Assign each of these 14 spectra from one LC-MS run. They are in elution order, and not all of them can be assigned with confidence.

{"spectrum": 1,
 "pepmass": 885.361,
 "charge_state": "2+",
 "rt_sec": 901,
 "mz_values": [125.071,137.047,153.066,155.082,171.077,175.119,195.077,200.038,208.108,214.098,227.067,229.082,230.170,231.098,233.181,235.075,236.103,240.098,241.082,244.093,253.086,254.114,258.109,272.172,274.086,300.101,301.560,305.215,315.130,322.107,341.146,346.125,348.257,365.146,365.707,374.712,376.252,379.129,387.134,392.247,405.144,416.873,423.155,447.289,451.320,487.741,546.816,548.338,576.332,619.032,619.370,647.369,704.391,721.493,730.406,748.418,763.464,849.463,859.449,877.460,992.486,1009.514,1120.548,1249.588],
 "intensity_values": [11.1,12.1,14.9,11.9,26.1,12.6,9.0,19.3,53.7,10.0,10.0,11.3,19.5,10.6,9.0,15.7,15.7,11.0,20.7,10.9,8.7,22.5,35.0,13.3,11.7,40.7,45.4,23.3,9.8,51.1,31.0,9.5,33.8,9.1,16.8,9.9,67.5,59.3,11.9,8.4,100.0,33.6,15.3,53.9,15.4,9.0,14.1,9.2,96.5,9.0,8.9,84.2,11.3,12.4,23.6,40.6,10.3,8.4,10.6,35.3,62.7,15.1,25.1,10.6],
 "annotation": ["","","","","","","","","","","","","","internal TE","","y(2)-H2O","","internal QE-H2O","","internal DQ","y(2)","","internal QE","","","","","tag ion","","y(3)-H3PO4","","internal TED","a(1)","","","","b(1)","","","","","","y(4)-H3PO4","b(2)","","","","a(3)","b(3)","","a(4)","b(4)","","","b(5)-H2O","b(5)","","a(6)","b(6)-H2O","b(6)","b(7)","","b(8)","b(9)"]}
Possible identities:
* [TMTpro]-AAEATEDQETS[Phospho]M[Oxidation]S | likely
* [TMTpro]-AAEATEDQET[Phospho]SM[Oxidation]S | unlikely
* [TMTpro]-AAEATEDQETSM[Oxidation]S[Phospho] | unlikely

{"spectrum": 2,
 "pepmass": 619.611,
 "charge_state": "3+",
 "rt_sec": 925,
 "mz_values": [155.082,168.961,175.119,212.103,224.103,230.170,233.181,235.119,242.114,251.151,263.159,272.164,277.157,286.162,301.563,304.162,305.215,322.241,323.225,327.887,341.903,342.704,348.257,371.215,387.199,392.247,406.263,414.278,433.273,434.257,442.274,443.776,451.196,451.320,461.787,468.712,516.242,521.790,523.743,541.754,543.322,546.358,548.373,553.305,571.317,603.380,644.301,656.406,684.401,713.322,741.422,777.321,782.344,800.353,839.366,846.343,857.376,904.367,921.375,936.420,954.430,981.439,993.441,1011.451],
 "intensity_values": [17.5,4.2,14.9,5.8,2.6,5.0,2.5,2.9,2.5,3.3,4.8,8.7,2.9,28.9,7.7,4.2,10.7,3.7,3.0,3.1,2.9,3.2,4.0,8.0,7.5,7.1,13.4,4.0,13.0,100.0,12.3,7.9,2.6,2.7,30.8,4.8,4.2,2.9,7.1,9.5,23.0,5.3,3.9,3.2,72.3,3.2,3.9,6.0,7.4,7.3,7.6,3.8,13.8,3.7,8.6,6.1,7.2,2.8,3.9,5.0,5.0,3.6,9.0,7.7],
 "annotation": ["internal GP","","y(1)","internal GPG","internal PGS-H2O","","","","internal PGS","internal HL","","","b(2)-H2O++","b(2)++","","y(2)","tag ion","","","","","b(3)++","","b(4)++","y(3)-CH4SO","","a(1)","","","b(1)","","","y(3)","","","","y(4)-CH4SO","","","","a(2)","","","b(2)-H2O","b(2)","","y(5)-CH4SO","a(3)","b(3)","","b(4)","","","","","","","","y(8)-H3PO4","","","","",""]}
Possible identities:
* [TMTpro]-EHLGPGSS[Phospho]QEM[Oxidation]ER | likely
* [TMTpro]-EHLGPGS[Phospho]SQEM[Oxidation]ER | unlikely

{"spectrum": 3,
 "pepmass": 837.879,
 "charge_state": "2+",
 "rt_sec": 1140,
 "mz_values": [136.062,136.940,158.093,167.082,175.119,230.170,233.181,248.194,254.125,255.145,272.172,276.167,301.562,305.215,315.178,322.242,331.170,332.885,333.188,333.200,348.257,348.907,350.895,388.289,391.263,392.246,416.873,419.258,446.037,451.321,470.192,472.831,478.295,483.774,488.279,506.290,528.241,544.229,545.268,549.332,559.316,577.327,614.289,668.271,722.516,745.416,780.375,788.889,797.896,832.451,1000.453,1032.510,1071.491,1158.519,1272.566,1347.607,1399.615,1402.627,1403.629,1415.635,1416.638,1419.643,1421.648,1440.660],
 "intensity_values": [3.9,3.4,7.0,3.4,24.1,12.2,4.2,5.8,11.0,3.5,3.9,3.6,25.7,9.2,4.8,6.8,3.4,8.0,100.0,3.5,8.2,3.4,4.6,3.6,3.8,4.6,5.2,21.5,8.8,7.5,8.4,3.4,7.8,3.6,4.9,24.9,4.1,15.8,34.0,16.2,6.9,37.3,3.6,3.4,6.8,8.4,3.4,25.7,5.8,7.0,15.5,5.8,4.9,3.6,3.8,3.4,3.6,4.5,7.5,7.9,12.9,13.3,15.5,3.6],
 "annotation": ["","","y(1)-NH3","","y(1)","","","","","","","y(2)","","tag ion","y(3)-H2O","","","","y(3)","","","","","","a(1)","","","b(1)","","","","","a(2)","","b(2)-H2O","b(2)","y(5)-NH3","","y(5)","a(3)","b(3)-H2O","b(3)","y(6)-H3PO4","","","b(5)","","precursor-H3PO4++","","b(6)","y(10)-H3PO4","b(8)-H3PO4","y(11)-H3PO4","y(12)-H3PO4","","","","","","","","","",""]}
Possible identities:
* [TMTpro]-NSAPASMS[Phospho]PDGTR | confident

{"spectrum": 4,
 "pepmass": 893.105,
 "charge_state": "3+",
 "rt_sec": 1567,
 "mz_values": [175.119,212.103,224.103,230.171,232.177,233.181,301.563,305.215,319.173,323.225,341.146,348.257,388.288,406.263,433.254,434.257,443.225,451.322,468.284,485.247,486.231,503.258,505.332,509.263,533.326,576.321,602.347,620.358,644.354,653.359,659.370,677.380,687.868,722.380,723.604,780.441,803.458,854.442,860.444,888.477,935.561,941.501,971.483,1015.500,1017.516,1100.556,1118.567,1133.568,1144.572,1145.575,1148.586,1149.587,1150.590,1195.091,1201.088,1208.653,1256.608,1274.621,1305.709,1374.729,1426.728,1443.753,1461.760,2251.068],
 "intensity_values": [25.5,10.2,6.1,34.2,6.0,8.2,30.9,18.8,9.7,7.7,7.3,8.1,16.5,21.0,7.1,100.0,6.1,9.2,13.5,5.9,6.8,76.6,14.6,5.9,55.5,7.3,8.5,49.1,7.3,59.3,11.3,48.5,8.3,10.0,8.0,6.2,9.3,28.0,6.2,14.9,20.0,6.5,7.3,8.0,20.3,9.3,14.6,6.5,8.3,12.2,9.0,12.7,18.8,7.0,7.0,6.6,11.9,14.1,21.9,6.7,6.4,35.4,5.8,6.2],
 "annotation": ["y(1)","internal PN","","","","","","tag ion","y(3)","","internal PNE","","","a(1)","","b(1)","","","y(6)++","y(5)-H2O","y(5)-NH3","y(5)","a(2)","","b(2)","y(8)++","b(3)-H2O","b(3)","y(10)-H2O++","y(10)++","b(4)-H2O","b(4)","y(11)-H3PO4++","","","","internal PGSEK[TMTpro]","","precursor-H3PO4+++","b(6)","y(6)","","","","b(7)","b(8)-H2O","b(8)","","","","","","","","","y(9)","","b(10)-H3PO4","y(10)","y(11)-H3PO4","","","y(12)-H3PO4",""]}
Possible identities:
* [TMTpro]-EVSGPNETSS[Phospho]PGSEK[TMTpro]PSGSR | confident

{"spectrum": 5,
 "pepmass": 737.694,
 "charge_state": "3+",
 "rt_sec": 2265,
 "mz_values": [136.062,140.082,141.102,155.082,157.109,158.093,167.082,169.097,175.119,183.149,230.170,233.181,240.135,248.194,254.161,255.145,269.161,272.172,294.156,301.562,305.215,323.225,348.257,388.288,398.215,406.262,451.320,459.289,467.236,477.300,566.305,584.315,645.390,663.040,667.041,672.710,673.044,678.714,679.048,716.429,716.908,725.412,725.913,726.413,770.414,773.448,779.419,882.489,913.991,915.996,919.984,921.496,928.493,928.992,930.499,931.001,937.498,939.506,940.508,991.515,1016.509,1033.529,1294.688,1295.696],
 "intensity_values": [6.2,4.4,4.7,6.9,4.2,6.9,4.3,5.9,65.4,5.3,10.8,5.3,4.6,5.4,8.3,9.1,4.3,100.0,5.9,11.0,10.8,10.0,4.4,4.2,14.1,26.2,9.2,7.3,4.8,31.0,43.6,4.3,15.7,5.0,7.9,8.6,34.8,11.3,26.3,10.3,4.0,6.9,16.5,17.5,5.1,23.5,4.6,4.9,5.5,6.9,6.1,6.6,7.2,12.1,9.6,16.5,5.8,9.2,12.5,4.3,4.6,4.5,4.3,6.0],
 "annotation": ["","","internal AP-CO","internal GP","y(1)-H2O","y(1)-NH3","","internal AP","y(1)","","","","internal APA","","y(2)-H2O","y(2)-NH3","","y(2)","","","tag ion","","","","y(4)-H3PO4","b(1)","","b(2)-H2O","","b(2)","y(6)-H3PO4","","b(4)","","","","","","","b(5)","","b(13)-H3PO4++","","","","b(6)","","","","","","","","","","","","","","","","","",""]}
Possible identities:
* [TMTpro]-TAPAAGPLPGRSS[Phospho]PAGS[Phospho]PR | probable
* [TMTpro]-TAPAAGPLPGRS[Phospho]SPAGS[Phospho]PR | unlikely

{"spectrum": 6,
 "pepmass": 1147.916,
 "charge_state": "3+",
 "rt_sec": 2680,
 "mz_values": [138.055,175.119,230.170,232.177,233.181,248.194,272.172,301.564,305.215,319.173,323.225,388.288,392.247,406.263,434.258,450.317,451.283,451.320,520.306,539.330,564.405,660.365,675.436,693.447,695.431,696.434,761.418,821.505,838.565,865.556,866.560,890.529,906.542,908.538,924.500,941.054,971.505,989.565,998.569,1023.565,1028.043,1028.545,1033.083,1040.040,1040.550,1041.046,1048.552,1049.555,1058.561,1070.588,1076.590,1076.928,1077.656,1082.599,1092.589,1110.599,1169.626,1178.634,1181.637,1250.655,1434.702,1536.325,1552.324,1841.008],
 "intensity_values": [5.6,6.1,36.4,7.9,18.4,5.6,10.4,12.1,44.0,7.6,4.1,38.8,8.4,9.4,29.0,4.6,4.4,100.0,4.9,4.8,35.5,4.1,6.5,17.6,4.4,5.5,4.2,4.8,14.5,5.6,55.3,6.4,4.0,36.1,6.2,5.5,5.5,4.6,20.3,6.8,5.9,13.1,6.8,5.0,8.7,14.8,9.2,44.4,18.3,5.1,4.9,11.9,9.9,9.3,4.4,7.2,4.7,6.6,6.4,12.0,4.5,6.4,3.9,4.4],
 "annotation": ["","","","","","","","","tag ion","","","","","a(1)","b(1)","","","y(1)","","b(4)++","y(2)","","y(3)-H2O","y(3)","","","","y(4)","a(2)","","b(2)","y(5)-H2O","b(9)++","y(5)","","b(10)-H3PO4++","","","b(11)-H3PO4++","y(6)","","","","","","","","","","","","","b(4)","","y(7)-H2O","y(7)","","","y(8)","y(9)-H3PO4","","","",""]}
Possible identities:
* [TMTpro]-EK[TMTpro]PNSGGTK[TMTpro]S[Phospho]DS[Phospho]ASDSQEIK[TMTpro] | likely
* [TMTpro]-EK[TMTpro]PNS[Phospho]GGTK[TMTpro]SDS[Phospho]ASDSQEIK[TMTpro] | unlikely
* [TMTpro]-EK[TMTpro]PNSGGT[Phospho]K[TMTpro]SDS[Phospho]ASDSQEIK[TMTpro] | unlikely

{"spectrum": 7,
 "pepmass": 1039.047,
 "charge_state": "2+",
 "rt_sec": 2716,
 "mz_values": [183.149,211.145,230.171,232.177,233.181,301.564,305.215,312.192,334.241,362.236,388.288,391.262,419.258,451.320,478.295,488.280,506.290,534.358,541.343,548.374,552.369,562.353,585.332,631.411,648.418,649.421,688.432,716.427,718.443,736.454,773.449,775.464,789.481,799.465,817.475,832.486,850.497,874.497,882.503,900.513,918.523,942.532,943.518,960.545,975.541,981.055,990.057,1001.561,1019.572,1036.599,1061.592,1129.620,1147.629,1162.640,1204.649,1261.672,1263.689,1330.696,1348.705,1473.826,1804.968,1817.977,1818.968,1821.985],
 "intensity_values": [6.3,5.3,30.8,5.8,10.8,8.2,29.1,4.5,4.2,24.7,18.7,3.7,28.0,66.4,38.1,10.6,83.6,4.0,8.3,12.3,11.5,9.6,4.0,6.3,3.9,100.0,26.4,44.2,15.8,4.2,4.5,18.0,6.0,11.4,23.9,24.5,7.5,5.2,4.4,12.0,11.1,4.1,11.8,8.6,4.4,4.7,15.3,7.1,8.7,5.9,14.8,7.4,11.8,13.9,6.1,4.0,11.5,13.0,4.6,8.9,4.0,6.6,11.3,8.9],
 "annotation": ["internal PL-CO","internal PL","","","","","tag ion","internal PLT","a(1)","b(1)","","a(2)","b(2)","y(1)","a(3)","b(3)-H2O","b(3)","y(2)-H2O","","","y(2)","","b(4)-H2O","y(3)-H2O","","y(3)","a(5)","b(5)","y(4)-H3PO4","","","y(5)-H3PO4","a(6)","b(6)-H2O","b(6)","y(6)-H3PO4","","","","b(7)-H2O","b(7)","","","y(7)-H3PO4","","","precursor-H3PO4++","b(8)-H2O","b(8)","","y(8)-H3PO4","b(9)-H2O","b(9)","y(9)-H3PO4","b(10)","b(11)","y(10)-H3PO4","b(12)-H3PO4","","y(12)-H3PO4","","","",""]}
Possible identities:
* [TMTpro]-GGSPLTTTQGGS[Phospho]PTK[TMTpro] | confident

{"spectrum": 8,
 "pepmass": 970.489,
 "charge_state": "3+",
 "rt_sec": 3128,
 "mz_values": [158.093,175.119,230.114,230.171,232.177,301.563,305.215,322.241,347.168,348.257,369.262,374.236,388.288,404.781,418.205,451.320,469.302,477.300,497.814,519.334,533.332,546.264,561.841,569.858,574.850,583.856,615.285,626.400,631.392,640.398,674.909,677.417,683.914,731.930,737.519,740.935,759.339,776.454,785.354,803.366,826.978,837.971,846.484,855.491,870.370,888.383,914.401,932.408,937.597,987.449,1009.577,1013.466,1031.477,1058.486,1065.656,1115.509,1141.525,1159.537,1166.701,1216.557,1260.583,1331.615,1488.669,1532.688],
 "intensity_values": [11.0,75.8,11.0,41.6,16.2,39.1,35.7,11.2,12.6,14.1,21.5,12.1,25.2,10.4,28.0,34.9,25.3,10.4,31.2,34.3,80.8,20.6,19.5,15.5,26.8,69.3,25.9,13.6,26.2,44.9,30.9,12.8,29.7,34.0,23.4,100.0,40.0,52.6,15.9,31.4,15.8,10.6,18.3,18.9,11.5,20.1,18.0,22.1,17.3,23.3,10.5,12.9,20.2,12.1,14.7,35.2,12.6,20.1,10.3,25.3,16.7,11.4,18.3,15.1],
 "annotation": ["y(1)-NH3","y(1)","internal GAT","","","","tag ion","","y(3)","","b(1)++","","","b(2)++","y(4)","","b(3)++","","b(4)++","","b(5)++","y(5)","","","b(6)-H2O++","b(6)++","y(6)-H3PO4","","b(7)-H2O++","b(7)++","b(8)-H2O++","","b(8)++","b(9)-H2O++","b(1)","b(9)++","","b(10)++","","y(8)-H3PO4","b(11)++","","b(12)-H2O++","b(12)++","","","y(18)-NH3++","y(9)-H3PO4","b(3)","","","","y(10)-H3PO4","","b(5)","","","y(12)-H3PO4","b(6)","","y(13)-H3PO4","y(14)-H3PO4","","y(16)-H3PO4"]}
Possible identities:
* [TMTpro]-K[TMTpro]AEGATLSNATGAVESTS[Phospho]QAGDR | probable

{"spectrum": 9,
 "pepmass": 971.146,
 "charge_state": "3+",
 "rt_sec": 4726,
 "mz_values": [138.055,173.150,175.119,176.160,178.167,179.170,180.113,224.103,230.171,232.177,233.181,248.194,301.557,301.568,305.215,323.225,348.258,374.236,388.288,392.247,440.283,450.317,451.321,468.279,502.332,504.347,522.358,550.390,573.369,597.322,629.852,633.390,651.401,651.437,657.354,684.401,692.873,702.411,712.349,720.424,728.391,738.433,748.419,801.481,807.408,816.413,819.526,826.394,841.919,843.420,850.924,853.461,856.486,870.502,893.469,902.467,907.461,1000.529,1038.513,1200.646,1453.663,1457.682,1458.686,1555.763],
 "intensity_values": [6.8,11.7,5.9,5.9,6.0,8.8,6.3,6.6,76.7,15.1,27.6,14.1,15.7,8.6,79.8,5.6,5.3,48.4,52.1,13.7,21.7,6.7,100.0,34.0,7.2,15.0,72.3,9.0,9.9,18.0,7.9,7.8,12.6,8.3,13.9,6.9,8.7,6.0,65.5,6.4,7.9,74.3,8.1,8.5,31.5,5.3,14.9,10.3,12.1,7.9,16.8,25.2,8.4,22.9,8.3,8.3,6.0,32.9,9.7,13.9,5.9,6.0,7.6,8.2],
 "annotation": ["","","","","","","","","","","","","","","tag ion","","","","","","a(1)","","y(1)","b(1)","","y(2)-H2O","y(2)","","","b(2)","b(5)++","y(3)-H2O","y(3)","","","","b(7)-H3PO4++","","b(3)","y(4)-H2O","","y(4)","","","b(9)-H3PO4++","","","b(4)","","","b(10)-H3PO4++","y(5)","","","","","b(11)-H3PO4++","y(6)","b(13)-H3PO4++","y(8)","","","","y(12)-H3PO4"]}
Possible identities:
* [TMTpro]-YEDNK[TMTpro]GS[Phospho]NDSIFDSEAK[TMTpro] | confident

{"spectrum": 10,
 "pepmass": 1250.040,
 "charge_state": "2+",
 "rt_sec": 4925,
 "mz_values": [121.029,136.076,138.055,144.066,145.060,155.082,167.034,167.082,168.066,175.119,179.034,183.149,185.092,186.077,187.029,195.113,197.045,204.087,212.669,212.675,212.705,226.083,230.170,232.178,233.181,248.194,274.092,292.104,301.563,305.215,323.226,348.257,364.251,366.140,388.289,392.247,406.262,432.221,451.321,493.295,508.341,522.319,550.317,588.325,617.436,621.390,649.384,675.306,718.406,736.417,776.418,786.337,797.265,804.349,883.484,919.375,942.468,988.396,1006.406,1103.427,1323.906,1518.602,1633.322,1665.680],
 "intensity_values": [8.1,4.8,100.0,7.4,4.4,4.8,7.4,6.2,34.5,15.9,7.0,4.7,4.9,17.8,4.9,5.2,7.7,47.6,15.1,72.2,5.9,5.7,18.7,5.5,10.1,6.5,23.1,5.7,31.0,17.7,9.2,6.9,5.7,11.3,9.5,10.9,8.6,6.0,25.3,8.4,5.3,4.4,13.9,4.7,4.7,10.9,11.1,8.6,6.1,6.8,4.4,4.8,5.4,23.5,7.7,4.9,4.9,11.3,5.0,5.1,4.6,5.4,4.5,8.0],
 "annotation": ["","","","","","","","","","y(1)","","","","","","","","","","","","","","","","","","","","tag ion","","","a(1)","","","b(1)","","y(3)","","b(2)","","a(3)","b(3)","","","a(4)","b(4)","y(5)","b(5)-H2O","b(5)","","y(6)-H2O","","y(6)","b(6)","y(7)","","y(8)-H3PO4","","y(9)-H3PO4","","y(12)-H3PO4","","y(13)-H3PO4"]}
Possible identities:
* [TMTpro]-STGVSFWTQDS[Phospho]DENEQER | likely
* [TMTpro]-STGVSFWT[Phospho]QDSDENEQER | unlikely

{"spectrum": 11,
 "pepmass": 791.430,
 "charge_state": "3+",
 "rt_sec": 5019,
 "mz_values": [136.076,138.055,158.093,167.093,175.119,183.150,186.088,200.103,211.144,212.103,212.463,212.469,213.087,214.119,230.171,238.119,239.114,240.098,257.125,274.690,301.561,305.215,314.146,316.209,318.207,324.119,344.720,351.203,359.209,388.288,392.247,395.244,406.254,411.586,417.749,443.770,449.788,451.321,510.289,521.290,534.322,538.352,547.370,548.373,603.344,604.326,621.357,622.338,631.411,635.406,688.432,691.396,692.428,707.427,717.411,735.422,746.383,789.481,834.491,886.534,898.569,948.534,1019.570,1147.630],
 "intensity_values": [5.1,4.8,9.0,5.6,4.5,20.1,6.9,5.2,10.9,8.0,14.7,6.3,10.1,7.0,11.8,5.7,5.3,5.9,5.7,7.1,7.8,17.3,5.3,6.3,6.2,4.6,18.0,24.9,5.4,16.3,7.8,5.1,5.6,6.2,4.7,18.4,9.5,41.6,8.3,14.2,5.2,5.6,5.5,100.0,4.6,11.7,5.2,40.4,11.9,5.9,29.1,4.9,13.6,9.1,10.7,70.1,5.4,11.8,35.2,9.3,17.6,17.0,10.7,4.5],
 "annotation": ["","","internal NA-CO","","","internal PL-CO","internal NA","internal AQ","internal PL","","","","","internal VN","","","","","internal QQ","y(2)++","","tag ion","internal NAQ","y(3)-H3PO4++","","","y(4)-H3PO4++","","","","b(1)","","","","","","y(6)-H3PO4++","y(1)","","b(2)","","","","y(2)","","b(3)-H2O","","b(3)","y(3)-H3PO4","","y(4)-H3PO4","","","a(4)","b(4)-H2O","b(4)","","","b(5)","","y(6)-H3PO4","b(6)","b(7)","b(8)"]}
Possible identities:
* [TMTpro]-SETLVNAQQTPLGT[Phospho]PK[TMTpro] | confident

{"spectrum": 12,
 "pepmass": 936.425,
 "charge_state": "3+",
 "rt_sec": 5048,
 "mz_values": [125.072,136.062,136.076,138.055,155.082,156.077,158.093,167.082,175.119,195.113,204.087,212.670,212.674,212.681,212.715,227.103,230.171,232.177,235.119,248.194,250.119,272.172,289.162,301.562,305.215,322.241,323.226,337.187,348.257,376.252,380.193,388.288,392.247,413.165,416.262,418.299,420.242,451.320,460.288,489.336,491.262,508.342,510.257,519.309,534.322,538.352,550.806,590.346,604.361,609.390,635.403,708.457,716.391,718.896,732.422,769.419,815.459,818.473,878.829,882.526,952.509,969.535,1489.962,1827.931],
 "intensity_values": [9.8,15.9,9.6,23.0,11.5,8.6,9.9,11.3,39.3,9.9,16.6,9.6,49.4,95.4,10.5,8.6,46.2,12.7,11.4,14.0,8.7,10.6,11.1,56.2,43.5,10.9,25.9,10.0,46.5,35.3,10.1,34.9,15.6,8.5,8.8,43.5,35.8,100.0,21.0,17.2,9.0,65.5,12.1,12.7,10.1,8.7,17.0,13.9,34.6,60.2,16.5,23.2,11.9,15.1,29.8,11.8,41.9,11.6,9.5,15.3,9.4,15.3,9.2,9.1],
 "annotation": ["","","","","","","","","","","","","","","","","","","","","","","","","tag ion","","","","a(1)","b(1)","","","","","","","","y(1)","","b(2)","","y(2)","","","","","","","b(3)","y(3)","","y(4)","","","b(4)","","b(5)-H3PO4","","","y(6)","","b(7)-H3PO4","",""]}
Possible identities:
* [TMTpro]-ALDQT[Phospho]PGSS[Phospho]M[Oxidation]DNLDSSVTGK[TMTpro] | possible
* [TMTpro]-ALDQT[Phospho]PGS[Phospho]SM[Oxidation]DNLDSSVTGK[TMTpro] | possible

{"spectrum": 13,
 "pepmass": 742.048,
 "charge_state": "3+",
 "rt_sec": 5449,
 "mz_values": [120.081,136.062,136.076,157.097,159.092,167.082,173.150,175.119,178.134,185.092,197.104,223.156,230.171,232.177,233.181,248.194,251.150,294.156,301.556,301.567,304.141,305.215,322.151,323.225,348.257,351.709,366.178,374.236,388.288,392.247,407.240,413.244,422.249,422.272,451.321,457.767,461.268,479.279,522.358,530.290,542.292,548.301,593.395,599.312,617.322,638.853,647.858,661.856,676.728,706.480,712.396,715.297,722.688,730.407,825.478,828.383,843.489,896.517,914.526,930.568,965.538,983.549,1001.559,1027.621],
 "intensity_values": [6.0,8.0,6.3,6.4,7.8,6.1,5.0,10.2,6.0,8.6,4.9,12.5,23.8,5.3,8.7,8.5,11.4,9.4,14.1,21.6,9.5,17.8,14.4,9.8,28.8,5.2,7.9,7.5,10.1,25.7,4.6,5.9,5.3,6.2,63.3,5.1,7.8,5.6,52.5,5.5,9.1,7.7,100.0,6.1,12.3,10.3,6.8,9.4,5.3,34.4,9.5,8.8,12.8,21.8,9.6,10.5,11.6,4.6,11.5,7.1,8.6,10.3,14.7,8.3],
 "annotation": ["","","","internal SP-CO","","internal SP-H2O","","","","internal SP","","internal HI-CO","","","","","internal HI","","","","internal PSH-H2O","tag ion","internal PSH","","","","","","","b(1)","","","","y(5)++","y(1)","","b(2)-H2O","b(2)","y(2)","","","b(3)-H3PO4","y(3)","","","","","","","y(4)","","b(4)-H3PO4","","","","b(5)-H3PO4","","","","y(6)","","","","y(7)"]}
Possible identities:
* [TMTpro]-SSS[Phospho]S[Phospho]LLASPSHIAAK[TMTpro] | likely
* [TMTpro]-SSS[Phospho]SLLAS[Phospho]PSHIAAK[TMTpro] | unlikely
* [TMTpro]-SS[Phospho]SS[Phospho]LLASPSHIAAK[TMTpro] | unlikely

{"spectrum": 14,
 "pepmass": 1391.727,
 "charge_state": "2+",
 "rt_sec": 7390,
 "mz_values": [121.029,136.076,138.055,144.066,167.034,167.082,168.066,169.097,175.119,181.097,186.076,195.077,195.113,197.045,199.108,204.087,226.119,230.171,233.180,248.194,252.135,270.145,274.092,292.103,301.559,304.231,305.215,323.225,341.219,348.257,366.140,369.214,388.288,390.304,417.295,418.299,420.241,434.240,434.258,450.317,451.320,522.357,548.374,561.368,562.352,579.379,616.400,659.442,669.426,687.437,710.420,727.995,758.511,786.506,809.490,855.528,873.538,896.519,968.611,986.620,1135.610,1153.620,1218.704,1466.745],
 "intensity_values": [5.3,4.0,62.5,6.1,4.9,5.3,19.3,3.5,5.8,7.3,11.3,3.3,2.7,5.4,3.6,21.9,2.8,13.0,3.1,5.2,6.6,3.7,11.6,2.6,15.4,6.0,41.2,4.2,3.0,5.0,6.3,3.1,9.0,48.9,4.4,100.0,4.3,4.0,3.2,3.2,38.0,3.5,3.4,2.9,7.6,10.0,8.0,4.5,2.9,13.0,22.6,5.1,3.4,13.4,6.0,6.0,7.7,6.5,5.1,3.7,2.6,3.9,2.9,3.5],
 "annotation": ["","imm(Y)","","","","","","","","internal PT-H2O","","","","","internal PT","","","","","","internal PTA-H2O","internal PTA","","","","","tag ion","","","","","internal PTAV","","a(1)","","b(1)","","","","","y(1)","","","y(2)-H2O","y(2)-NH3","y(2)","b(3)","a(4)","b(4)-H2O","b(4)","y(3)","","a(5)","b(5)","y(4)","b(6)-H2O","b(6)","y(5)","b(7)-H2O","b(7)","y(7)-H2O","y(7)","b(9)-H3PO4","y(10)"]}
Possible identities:
* [TMTpro]-LPTAVSLYS[Phospho]PTDEQSVMQK[TMTpro] | probable

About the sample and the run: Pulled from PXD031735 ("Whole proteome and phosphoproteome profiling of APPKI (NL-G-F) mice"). The specimen is from Mus musculus. Brains lysed, digested, labeled with 16 TMT tags and pooled; basic pH RP fractionation, 95% phosphopeptide enrichment and 5% whole proteome; nano-LC 2.5 h (proteome) or 4 h (phospho) gradient on Q Exactive HF. Protein cleavage by trypsin. Note that the data were acquired on Q Exactive HF with HCD fragmentation.